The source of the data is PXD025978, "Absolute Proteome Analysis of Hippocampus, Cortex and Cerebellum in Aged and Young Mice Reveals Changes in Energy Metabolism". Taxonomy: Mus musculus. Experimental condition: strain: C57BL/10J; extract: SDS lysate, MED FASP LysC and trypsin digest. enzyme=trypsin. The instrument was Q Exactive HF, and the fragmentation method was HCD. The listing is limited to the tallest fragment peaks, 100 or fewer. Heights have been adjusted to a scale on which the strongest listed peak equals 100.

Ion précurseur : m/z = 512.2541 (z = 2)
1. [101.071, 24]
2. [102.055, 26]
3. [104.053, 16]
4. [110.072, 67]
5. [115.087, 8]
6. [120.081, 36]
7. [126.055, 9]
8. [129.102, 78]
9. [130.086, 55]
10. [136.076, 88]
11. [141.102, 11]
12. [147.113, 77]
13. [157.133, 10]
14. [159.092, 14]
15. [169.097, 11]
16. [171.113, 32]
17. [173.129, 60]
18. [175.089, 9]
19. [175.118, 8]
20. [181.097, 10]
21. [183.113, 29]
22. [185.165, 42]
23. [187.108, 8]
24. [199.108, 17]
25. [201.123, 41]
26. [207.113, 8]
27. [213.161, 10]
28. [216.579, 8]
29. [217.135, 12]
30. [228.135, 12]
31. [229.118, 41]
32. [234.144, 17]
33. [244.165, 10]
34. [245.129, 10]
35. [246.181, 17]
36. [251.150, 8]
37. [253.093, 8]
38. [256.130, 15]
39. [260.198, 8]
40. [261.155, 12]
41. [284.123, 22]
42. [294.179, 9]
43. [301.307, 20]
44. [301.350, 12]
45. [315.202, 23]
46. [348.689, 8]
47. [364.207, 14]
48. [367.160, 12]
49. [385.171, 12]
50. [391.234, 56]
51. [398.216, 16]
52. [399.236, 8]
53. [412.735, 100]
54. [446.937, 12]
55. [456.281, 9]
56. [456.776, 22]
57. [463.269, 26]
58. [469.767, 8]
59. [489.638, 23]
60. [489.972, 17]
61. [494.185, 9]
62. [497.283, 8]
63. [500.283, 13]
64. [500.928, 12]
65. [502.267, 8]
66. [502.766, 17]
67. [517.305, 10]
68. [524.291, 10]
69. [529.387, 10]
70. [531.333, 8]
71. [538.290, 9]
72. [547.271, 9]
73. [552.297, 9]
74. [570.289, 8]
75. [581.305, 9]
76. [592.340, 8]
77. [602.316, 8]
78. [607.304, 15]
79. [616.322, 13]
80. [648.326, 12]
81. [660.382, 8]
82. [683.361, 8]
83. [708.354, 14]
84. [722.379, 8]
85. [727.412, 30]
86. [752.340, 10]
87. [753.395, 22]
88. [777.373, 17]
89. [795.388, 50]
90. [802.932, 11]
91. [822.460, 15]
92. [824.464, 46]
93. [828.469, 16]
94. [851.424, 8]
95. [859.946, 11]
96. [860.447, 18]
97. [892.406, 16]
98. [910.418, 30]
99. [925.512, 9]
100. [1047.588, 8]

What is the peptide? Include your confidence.
LDSTSEPFK (high, 99%)

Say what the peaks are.
y(1) at 147.11; y(2) at 294.18; y(3) at 391.23; y(5) at 607.30; y(6) at 708.35; y(7) at 795.39; y(8) at 910.42; b(2) at 229.12; y(1)-18 at 129.10; y(1)-17 at 130.09; y(4)-18 at 502.27; y(7)-18 at 777.37; y(8)-18 at 892.41; a(2) at 201.12; imm(E) at 102.06; imm(F) at 120.08

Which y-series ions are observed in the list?
y1, y2, y3, y5, y6, y7 and y8.

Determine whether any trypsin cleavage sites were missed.
Missed sites: 0.

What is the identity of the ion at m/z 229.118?
Identity of m/z 229.118: b(2) - the first 2 residues (LD), charge 1+.

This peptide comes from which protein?
TSC22 domain family protein 1 (Tsc22d1, P62500), residues 417 to 425.